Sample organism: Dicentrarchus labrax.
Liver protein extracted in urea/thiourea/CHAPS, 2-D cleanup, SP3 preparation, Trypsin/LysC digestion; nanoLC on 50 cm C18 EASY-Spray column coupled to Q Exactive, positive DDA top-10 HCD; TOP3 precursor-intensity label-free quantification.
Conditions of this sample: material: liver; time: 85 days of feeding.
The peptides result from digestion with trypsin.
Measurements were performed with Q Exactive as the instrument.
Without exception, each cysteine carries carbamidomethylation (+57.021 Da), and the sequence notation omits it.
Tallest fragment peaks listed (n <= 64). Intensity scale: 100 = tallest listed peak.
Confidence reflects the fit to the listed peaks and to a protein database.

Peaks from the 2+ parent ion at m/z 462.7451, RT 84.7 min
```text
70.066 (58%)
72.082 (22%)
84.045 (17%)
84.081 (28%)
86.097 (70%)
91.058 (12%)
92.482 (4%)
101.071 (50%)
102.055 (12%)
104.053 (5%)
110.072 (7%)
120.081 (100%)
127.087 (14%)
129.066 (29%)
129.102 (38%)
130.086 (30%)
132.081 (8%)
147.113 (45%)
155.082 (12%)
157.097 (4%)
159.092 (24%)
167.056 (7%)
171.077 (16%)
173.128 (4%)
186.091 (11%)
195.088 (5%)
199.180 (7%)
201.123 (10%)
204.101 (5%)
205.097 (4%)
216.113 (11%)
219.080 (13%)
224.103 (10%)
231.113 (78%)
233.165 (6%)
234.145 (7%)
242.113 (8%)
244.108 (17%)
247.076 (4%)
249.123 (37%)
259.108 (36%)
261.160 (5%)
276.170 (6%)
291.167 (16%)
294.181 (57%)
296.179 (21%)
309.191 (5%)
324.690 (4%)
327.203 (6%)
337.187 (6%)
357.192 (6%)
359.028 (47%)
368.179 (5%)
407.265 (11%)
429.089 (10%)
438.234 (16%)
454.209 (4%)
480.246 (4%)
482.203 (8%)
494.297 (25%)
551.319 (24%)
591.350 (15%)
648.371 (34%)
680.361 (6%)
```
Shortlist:
1. EFGPSLFK (prob. 0.99)
PTMs: none | Monoisotopic mass: 923.4753 Da | Precursor mass error: +0.4 ppm | Bond coverage: 6 of 7 | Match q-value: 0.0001 | Taxon: Dicentrarchus labrax | Order not fixed by the main ion series: E1-F2
Fragment assignments: imm(P) at 70.066, imm(E-H2O) at 84.045, imm(K-NH3) at 84.081, imm(L/I) at 86.097, a1 at 102.055, imm(F) at 120.081, int. GP-CO at 127.087, y1-H2O at 129.102, y1-NH3 at 130.086, y1 at 147.113, int. GP at 155.082, int. SL-CO at 173.128, int. SL at 201.123, int. FG at 205.097, int. GPS-H2O at 224.103, int. LF-CO at 233.165, int. GPS at 242.113, a2 at 249.123, b2-H2O at 259.108, int. LF at 261.160, y2-H2O at 276.170, y2 at 294.181, y5(2+) at 296.179, y6(2+) at 324.690, y3 at 407.265, y4 at 494.297, y5 at 591.350, y6 at 648.371